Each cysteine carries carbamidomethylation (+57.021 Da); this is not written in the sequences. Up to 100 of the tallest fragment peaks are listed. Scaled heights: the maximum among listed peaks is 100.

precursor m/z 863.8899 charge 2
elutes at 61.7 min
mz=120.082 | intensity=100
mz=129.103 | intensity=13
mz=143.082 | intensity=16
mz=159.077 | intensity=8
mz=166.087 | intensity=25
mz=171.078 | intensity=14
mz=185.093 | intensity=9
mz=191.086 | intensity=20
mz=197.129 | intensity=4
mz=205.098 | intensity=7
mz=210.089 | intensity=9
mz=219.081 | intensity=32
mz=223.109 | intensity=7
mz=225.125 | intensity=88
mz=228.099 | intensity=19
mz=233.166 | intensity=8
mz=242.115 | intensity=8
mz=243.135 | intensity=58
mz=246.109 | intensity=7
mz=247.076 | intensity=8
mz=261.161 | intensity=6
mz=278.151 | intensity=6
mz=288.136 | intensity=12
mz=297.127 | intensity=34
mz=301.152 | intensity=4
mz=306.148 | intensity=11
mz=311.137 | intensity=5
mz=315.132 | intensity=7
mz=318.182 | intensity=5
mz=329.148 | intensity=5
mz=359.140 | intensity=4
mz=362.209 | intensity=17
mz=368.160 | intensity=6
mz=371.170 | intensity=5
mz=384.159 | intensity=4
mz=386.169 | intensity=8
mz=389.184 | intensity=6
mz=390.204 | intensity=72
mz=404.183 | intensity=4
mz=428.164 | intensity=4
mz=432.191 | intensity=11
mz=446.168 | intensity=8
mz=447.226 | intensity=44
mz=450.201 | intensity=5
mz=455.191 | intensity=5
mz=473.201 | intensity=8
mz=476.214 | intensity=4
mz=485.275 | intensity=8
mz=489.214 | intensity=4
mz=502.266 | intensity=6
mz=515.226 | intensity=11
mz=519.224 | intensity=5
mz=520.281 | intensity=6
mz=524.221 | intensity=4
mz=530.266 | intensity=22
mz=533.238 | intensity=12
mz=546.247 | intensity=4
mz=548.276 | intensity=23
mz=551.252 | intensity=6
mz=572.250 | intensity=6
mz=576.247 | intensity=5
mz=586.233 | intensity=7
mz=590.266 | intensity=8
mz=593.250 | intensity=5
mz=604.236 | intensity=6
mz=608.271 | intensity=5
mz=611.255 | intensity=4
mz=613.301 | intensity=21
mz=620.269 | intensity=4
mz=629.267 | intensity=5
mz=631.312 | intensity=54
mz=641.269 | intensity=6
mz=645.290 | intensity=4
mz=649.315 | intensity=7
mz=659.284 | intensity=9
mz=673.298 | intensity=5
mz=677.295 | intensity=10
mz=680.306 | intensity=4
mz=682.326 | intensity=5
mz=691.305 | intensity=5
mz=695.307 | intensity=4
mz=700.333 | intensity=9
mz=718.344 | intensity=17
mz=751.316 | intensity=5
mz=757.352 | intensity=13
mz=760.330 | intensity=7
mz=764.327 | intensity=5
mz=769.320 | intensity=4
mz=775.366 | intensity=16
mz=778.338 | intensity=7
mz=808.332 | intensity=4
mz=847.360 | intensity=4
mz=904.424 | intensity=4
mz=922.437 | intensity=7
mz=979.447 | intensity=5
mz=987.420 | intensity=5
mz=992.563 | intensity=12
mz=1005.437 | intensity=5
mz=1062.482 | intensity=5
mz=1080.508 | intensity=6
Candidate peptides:
  [+42.0106]-SLFGTTSGFGTSGTSMF: 99%
PTMs: acetylation on the N-terminus | Formula: C76H111N17O27S | Theoretical neutral mass: 1725.7556 Da | Precursor error: +5.6 ppm | Share of listed intensity explained: 62% | Bond coverage: 9 of 16 | From protein: mRNA export factor RAE1 (RAE1, P78406) | Protein positions: 2-18 | Taxon: Homo sapiens | Observed mass: 1725.765 Da | Order taken from the database: S1-L2, S7-T11, S12-T14
Fragment matches: 120.082: imm F, 225.125: b2-H2O, 390.204: b3, 243.135: b2, 631.312: b6-H2O, 447.226: b4, 297.127: y2, 219.081: internal SM, 166.087: y1, 548.276: b5, 530.266: b5-H2O, 191.086: internal SM-CO, 228.099: internal TSG-H2O, 362.209: a3, 718.344: b7-H2O, 775.366: b8-H2O, 288.136: internal FGT-H2O, 306.148: internal FGT, 159.077: internal GT, 233.166: internal LF-CO, 922.437: b9-H2O, 205.098: internal FG, 246.109: internal TSG, 649.315: b6, 261.161: internal LF, 1080.508: b11-H2O, 520.281: a5, 629.267: y6, 318.182: internal LFG, 979.447: b10-H2O, 611.255: y6-H2O, 769.320: y8-H2O, 384.159: y3, 524.221: y5-H2O

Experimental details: Sample source (organism): Homo sapiens. Method used for fragmentation: HCD.